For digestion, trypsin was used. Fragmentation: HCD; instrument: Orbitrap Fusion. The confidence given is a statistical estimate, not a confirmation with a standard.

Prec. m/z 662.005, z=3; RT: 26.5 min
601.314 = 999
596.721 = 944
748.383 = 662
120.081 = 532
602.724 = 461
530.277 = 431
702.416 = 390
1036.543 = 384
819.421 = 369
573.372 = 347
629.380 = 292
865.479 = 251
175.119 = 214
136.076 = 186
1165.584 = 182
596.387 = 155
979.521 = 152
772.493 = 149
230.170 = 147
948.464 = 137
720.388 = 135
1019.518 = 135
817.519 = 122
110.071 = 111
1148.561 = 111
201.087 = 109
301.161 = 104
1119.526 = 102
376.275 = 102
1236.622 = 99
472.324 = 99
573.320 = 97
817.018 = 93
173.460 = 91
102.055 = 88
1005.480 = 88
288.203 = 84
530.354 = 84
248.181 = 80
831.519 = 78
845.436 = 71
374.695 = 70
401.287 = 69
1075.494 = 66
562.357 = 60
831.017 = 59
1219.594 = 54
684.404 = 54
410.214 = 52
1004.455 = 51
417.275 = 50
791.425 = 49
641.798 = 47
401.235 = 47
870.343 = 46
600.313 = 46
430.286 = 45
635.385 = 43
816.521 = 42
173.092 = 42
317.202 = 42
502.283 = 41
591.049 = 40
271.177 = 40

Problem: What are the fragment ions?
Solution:
y1 +R: 175.119
y2 +L: 288.203
y3 +I: 401.287
y4 +A: 472.324
y5 +T: 573.372
y6 +E: 702.416
y7 +Y: 865.479
y8 +N: 979.521
y9 +G: 1036.543
y10 +E: 1165.584
y11 +A: 1236.622
b2 +(tmt)-GN: 401.235
b3 +E: 530.277
b4 +A: 601.314
b5 +F: 748.383
b6 +A: 819.421
b7 +E: 948.464
b8 +G: 1005.480
b9 +N: 1119.526
y2-NH3: 271.177
y6-H2O: 684.404
y9-NH3: 1019.518
y10-NH3: 1148.561
y11-NH3: 1219.594
a3: 502.283
a4: 573.320
a5: 720.388
a6: 791.425
internal TA: 173.092
internal EA: 201.087
Imm-E: 102.055
Imm-F: 120.081
Imm-Y: 136.076
intact tag: 230.170

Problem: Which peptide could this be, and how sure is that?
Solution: (tmt)-GNEAFAEGNYETAILR (confident, 99%)

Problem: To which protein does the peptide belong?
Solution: Tetratricopeptide repeat protein 12 (TTC12, Q9H892), residues 113 to 128.

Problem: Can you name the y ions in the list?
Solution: y1, y2, y3, y4, y5, y6, y7, y8, y9, y10 and y11.

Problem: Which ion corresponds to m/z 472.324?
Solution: Assignment for m/z 472.324: y4, i.e. the last 4 residues (AILR), charge 1+.